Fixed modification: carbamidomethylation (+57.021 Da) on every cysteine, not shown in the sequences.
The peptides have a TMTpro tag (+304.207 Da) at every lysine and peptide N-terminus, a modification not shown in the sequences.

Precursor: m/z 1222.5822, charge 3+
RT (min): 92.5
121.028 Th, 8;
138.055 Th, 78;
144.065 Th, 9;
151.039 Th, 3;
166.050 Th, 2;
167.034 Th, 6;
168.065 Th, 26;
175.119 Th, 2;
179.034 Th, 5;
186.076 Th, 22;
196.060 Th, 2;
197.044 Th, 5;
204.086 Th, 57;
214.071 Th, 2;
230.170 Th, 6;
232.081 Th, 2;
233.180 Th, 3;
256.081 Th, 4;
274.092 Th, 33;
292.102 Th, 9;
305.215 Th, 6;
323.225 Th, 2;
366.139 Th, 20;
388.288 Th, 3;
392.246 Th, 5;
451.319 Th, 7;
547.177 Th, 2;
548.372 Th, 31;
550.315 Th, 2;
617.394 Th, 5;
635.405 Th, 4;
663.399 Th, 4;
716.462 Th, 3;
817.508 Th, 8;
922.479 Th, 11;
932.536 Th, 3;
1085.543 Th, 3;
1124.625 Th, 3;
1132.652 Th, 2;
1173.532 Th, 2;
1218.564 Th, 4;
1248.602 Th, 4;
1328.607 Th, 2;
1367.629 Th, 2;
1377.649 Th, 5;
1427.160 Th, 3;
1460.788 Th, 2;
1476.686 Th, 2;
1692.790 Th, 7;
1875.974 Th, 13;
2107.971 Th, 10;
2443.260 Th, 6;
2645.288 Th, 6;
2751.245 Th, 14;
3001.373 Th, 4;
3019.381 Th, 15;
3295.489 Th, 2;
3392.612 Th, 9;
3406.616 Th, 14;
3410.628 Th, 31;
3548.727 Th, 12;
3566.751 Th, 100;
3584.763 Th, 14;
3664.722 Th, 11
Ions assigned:
m/z 451.319: y1 +K
m/z 548.372: y2 +P
m/z 392.246: b1 +S
m/z 550.315: b3 +TG
m/z 663.399: b4 +L
m/z 922.479: b7 +GSD
m/z 1085.543: b8 +Y
m/z 1248.602: b9 +Y
m/z 1377.649: b10 +E
m/z 1692.790: b13 +LSD
m/z 617.394: y3-H3PO4
m/z 716.462: y4-H3PO4
m/z 817.508: y5-H3PO4
m/z 932.536: y6-H3PO4
m/z 1132.652: y8-H3PO4
m/z 1460.788: y11-H3PO4
m/z 2645.288: y21-H3PO4
m/z 3019.381: b26-H3PO4
m/z 635.405: a4
m/z 305.215: intact tag
Potential peptides:
#1 STGLGSDYYELSDSRGNAQESLDTVS[+79.9663]PK via the M+1 peak, probability 0.60
#2 STGLGSDYYELSDSRGNAQESLDT[+79.9663]VSPK via the M+1 peak, probability 0.30
Same sequence; the site is what is uncertain.
Protein: Microtubule-associated protein 2 (Map2, P15146) | Protein positions: 585-612 | Protein's organism: Rattus norvegicus | Precursor neutral mass: 3664.725 Da (M+1 peak)

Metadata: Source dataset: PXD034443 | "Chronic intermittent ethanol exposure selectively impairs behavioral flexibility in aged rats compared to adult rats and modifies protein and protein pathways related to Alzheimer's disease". The sample was sourced from Rattus norvegicus. Experimental condition: material: hippocampus; time: aged (70 weeks old at start); extract: phosphopeptide enrichment; tmt mix: ethanol gavage and water gavage rats; fraction: 4. Protein digestion was performed with trypsin. Recorded on Q Exactive HF.